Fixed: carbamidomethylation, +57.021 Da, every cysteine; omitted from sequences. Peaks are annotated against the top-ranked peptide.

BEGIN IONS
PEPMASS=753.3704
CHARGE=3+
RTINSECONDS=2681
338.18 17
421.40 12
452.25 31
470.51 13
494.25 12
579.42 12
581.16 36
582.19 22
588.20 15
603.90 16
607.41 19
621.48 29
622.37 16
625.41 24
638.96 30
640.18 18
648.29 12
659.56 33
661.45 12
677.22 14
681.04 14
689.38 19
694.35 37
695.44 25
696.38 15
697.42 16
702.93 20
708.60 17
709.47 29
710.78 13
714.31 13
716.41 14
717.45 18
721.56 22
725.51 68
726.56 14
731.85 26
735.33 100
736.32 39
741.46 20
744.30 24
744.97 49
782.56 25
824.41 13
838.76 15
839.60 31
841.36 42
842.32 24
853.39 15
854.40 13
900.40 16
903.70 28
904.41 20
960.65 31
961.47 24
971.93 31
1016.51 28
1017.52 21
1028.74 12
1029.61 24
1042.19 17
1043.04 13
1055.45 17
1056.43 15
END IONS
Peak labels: y2 (338.18) | y6²⁺ (421.40) | y3 (452.25) | y4 (581.16) | y5 (694.35) | b12²⁺ (709.47) | y11²⁺ (744.30) | b14²⁺ (839.60) | y6 (841.36) | y6+i (842.32) | y8 (1055.45)
Call: LDTAQQNLYRDVM[Oxidation]LENYR, probability 0.99
Modifications: oxidation on M13; Calculated mass: 2257.0797 Da; Matched intensity: 20%; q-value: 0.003; Neutral mass: 2257.089 Da; Termini: one end was not made by the enzyme; Order not fixed by the main ion series: L1-N7, L8-R10, D11-V12, Y17-R18

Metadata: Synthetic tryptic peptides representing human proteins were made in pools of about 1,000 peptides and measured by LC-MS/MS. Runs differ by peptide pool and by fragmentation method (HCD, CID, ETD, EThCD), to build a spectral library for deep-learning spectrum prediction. Precursors were fragmented using CID; instrument: Orbitrap Fusion ETD. Fragment masses are of low resolution, good to about 0.5 m/z. Material: synthetic peptides.